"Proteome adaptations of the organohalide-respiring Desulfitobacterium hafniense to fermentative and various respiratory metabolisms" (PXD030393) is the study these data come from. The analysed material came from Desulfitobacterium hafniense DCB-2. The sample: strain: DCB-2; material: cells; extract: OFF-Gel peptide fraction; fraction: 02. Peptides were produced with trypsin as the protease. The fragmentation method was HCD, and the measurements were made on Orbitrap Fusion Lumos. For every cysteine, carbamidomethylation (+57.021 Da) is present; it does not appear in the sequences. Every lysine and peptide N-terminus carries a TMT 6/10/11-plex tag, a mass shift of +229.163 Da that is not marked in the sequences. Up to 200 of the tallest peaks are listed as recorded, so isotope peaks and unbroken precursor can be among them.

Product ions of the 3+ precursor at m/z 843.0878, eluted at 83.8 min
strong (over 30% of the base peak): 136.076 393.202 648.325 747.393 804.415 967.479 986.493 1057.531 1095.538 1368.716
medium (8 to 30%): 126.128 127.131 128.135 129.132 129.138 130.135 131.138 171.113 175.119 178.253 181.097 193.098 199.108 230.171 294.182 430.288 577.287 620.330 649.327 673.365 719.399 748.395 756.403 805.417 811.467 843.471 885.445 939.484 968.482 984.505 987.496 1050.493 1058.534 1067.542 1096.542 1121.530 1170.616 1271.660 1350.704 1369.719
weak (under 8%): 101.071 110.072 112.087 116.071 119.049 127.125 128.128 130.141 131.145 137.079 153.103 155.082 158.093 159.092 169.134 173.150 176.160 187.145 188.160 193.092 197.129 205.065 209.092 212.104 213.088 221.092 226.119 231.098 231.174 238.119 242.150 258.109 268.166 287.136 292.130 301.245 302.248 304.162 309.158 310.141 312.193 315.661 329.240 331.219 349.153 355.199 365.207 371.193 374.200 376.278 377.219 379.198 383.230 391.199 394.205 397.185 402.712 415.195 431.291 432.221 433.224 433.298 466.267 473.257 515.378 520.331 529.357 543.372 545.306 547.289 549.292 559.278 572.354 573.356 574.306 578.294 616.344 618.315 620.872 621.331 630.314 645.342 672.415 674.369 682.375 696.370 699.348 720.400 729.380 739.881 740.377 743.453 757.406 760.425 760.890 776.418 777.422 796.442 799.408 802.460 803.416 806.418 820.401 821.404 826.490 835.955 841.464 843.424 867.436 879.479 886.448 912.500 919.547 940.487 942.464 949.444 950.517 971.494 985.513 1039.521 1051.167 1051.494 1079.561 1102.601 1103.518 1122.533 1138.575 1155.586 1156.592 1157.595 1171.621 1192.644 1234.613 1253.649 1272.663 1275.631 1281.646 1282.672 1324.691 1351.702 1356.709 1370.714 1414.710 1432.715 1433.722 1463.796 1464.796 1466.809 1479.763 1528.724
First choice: M[Dioxidation]PSAVGYQPTLATEM[Oxidation]GALQER
Estimated confidence: fairly high
Mods: dioxidation on M1 and oxidation on M15
Molecular formula: C104[13C]4H176N27[15N]O37S2
Theoretical neutral mass: 2526.2297 Da
Precursor error: +4.7 ppm
Intensity explained: 79%
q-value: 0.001
Organism: Desulfitobacterium hafniense
Precursor neutral mass: 2526.242 Da
Residues whose order the peaks leave open: P2-S3, P9-T10
Interpreted peaks: 101.071 [immonium Q], 112.087 [immonium R-NH3], 126.128 [reporter ion], 127.125 [reporter ion], 127.131 [reporter ion], 128.128 [reporter ion], 128.135 [reporter ion], 129.132 [reporter ion], 129.138 [reporter ion], 130.135 [reporter ion], 130.141 [reporter ion], 131.138 [reporter ion], 131.145 [reporter ion], 136.076 [immonium Y], 137.079 [immonium Y isotope], 158.093 [y1-NH3+], 171.113 [int AV], 175.119 [y1+], 181.097 [int PT-H2O], 193.098 [int GY-CO], 199.108 [int PT], 205.065 [int M[Oxidation]G], 213.088 [int TE-H2O], 221.092 [int GY], 226.119 [int QP], 230.171 [intact tag], 231.098 [int TE], 231.174 [intact tag isotope], 242.150 [int LQ], 258.109 [int QE], 287.136 [y2-NH3+], 292.130 [int YQ], 294.182 [int PTL-H2O], 304.162 [y2+], 312.193 [int PTL], 349.153 [int GYQ], 355.199 [int PSAV], 365.207 [a1+], 371.193 [int LQE], 383.230 [int PTLA], 391.199 [int AVGY], 393.202 [b1+], 394.205 [b1+ isotope], 415.195 [y3-NH3+], 432.221 [y3+], 433.224 [y3+ isotope], 545.306 [y4+], 549.292 [a3+], 559.278 [b3-H2O+], 577.287 [b3+], 578.294 [b3+ isotope], 616.344 [y5+], 620.330 [a4+], 621.331 [a4+ isotope], 630.314 [b4-H2O+], 648.325 [b4+], 649.327 [b4+ isotope], 673.365 [y6+], 674.369 [y6+ isotope], 719.399 [a5+], 720.400 [a5+ isotope], 729.380 [b5-H2O+], 747.393 [b5+], 748.395 [b5+ isotope], 756.403 [y7-CH4SO+], 757.406 [y7-CH4SO+ isotope], 776.418 [a6+], 777.422 [a6+ isotope], 804.415 [b6+], 805.417 [b6+ isotope], 806.418 [b6+ 2nd isotope], 820.401 [y7+], 821.404 [y7+ isotope], 885.445 [y8-CH4SO+], 886.448 [y8-CH4SO+ isotope], 939.484 [a7+], 940.487 [a7+ isotope], 949.444 [y8+], 967.479 [b7+], 968.482 [b7+ isotope], 986.493 [y9-CH4SO+], 987.496 [y9-CH4SO+ isotope], 1050.493 [y9+], 1051.494 [y9+ isotope], 1057.531 [y10-CH4SO+], 1058.534 [y10-CH4SO+ isotope], 1067.542 [a8+], 1095.538 [b8+], 1096.542 [b8+ isotope], 1103.518 [y10-H2O+], 1121.530 [y10+], 1122.533 [y10+ isotope], 1170.616 [y11-CH4SO+], 1171.621 [y11-CH4SO+ isotope], 1234.613 [y11+], 1271.660 [y12-CH4SO+], 1272.663 [y12-CH4SO+ isotope], 1275.631 [b10-H2O+], 1368.716 [y13-CH4SO+], 1369.719 [y13-CH4SO+ isotope], 1370.714 [y13-CH4SO+ 2nd isotope], 1414.710 [y13-H2O+], 1432.715 [y13+], 1433.722 [y13+ isotope]